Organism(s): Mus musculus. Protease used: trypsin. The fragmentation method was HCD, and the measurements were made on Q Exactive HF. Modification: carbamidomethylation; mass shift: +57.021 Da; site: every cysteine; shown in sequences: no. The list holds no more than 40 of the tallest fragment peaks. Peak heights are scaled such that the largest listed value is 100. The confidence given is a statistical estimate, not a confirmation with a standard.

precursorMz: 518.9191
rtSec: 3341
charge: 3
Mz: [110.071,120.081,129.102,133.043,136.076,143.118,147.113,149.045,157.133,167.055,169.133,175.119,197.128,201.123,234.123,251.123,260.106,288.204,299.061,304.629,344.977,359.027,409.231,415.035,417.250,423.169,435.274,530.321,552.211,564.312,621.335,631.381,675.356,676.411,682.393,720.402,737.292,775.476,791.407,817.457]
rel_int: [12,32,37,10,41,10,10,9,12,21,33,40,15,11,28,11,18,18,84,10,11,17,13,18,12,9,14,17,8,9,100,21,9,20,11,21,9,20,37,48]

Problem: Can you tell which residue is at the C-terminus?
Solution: Arginine, i.e. R.

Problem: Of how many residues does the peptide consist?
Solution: 13 residues in total.

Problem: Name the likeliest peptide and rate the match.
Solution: MFSNQGVCTLEIR
Est. probability: 98%

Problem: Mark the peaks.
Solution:
* 175.119 = y1
* 791.407 = y6
* 120.081 = imm. F
* 631.381 = y5
* 288.204 = y2
* 530.321 = y4
* 417.250 = y3
* 251.123 = a2
* 133.043 = imm. C(cam)
Probably mixed in: VCYEGQPVGEFIR, charge 3, m/z 518.59; its peaks: b2 260.106, b3 423.169, y3 435.274, b4 552.211, y4 564.312, y5 621.335, y6 720.402, b6 737.292, y7 817.457